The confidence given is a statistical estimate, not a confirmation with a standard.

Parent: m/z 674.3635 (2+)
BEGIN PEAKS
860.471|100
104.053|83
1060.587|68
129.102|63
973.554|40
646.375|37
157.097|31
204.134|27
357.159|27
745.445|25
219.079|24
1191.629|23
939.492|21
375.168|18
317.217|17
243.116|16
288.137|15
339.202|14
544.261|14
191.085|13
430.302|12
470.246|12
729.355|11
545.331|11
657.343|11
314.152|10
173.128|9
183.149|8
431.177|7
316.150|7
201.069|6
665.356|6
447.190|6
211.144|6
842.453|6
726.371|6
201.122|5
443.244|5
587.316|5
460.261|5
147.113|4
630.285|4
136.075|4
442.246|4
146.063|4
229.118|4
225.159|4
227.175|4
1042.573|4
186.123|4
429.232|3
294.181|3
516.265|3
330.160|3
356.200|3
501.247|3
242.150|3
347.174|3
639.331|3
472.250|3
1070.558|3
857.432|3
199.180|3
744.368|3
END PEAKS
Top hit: GVMSIDVTDLLGK (0.99)
PTMs: none | Chemical formula: C58H102N14O20S | Monoisotopic mass: 1346.7116 Da | Share of listed intensity explained: 80% | Bonds covered: 11 of 12 | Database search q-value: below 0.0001 | Protein: Dolichyl-diphosphooligosaccharide--protein glycosyltransferase subunit 2 (NEZAVI_LOCUS12781, A0A9P0HLS2) | Protein's organism: Nezara viridula | Observed mass: 1346.712 Da | Residues whose order the peaks leave open: G1-V2
Fragment ions: 104.053 [imm M] | 129.102 [a2] | 147.113 [y1] | 157.097 [b2] | 173.128 [int SI-CO] | 186.123 [y2-H2O] | 191.085 [int MS-CO] | 199.180 [int LL-CO] | 201.069 [int MS-H2O] | 201.122 [int SI] | 204.134 [y2] | 219.079 [int MS] | 227.175 [int LL] | 229.118 [int ID] | 288.137 [b3] | 316.150 [int SID] | 317.217 [y3] | 347.174 [a4] | 357.159 [b4-H2O] | 375.168 [b4] | 429.232 [int IDVT] | 430.302 [y4] | 431.177 [int DVTD] | 447.190 [int MSID] | 470.246 [b5-H2O] | 545.331 [y5] | 587.316 [y11-H2O²⁺] | 646.375 [y6] | 665.356 [p-H2O²⁺] | 745.445 [y7] | 842.453 [y8-H2O] | 860.471 [y8] | 973.554 [y9] | 1042.573 [y10-H2O] | 1060.587 [y10] | 1191.629 [y11]
Probable second peptide in the scan: IQTFYNDSLPIVEYYR, charge 3, m/z 674.34; its peaks: 242.150 [b2] | 501.247 [y3] | 630.285 [y4] | 729.355 [y5] | 939.492 [y7]

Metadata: Organism: Nezara viridula. Recorded for this sample: material: salivary glands; sex and stage: mature female; extract: soluble protein extract, trypsin digest. The protease here was trypsin. MS instrument: Q Exactive Plus.